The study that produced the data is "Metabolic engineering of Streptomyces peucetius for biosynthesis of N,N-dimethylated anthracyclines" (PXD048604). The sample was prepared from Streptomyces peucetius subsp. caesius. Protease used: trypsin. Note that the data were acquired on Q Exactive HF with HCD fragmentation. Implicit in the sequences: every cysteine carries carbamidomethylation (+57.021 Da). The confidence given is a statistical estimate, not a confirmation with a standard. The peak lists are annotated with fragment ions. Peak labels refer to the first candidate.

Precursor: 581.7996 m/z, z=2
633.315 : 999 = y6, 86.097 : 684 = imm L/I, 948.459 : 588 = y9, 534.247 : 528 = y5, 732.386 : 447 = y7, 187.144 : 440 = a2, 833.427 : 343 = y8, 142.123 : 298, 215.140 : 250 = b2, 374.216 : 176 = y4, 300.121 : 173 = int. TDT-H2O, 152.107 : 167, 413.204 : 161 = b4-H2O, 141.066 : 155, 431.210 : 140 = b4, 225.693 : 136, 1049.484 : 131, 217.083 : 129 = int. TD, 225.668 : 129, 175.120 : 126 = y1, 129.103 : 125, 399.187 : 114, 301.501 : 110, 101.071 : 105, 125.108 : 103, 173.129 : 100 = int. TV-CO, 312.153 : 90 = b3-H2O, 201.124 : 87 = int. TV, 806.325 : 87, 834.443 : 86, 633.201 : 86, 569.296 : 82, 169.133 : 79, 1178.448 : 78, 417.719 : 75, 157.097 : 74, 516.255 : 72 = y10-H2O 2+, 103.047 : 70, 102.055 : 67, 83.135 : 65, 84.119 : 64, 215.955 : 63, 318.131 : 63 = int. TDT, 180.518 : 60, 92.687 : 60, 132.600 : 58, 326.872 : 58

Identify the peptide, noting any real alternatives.
LTDTVVCAGAR
Estimated confidence: almost certain

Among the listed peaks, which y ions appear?
y1, y4, y5, y6, y7, y8 and y9.

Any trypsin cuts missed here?
None were missed.